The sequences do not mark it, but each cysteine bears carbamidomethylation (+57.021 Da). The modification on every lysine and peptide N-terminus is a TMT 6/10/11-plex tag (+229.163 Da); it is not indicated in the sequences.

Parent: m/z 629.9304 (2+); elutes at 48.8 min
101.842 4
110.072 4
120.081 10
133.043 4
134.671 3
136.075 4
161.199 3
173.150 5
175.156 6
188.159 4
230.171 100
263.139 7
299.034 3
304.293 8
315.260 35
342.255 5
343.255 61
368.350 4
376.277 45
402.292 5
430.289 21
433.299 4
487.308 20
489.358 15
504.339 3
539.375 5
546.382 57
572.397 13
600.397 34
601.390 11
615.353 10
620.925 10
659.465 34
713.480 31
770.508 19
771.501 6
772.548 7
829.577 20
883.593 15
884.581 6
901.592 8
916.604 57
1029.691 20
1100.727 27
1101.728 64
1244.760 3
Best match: LSGLLGLK
Est. probability: 0.99
Calculated mass: 1257.8426 Da
Mass error: +2.9 ppm
Matched intensity: 71%
Cleavages seen: 7 of 7
Protein match: ADP-ribosylation factor-like protein 6 (Arl6, A0ABK0LT77)
Neutral mass: 1257.846 Da
Peaks accounted for:
  230.171 whole tag
  315.260 a(1)
  343.255 b(1)
  376.277 y(1)
  402.292 a(2)
  430.289 b(2)
  487.308 b(3)
  489.358 y(2)
  546.382 y(3)
  572.397 a(4)
  600.397 b(4)
  620.925 precursor-H2O^2
  659.465 y(4)
  713.480 b(5)
  770.508 b(6)
  772.548 y(5)
  829.577 y(6)
  883.593 b(7)
  916.604 y(7)

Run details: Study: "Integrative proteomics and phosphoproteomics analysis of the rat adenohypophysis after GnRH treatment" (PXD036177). Sample source (organism): Rattus norvegicus. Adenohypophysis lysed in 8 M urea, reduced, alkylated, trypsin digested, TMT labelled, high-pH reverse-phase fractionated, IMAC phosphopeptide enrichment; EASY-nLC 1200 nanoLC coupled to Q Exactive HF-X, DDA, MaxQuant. Protease for the digest: trypsin. Which fragmentation method? HCD.